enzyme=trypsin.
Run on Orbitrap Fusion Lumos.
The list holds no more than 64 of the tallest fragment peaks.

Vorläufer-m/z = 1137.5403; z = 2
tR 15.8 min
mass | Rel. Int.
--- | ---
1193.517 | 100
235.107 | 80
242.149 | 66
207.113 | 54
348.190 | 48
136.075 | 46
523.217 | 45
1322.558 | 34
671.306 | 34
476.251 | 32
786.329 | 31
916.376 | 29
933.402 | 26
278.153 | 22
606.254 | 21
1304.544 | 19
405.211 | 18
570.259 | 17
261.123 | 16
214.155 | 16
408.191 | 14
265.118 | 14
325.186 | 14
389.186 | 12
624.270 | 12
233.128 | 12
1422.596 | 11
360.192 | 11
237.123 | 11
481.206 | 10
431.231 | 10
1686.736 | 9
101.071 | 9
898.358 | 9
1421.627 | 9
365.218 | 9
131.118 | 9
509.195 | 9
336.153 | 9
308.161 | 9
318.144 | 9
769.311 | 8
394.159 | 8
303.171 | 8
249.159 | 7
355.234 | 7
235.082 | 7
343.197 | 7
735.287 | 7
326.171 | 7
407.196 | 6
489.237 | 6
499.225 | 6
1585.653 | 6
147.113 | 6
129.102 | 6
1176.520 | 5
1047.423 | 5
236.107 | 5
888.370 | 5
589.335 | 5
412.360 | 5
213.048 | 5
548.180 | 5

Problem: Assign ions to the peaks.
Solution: y1 +K 147.11, y2 +M 278.15, y3 +E 407.20, y4 +Y 570.26, y5 +T 671.31, y6 +D 786.33, y7 +F 933.40, y9 +PY 1193.52, y10 +E 1322.56, y11 +V 1421.63, b2 +AY 235.11, b3 +I 348.19, b4 +Q 476.25, b5 +I 589.34, y1-H2O 129.10, y2-NH3 261.12, y3-H2O 389.19, y6-NH3 769.31, y7-NH3 916.38, y10-H2O 1304.54, a2 207.11, int(IQ-CO) 214.16, int(TY-CO) 237.12, int(IQ) 242.15, int(TY) 265.12, int(VEP-H2O) 308.16, int(QIT-H2O) 325.19, int(VEP) 326.17, int(QIT) 343.20, int(IQI) 355.23, int(TYE) 394.16, int(YIQ) 405.21, int(PYF) 408.19, int(YVEP) 489.24, int(PYFD) 523.22, imm Q 101.07, imm Y 136.08

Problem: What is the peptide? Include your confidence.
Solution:
- AYIQITYVEPYFDTYEMK | 99%

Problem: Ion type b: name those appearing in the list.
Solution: b2, b3, b4 and b5.

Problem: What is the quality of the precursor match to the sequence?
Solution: A theoretical m/z of 1137.5374 puts the error at +2.6 ppm.

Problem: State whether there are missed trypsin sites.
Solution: The peptide contains none.